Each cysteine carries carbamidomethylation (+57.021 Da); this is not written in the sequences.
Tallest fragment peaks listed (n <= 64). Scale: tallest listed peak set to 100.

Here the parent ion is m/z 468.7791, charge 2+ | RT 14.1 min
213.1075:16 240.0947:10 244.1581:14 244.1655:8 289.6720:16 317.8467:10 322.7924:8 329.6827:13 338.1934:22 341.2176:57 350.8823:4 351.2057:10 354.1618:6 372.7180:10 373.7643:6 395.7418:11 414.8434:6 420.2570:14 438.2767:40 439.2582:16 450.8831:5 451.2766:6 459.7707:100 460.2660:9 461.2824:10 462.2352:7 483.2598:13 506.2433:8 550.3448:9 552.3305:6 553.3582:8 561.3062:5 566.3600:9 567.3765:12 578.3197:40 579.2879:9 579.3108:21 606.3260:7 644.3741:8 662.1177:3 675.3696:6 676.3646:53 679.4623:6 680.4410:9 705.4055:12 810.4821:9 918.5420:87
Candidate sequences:
- QELKPPPK, confident
PTMs: none
Formula: C43H73N11O12
Error: -0.4 ppm
Intensity explained: 55%
From protein: Glutathionylspermidine synthase family (CCNA_02446, A0A0H3CAN6)
Stretches of unproven order: Q1-E2, P7-K8
Peak assignments: 240.0947 b2-H2O+, 244.1655 y2+, 289.6720 b5-H2O++, 338.1934 b6-H2O++, 341.2176 y3+, 354.1618 b3-NH3+, 395.7418 y7-H2O++, 420.2570 y4-H2O+, 438.2767 y4+, 459.7707 precursor-H2O++, 460.2660 precursor-NH3++, 566.3600 y5+, 578.3197 b5-H2O+, 579.3108 b5-NH3+, 675.3696 b6-H2O+, 676.3646 b6-NH3+, 679.4623 y6+

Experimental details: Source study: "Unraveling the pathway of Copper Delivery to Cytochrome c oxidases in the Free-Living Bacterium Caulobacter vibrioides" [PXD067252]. Taxon: Caulobacter vibrioides NA1000. Recorded for this sample: strain: NA1000; material: whole cells. enzyme=trypsin. Acquisition instrument: timsTOF Pro.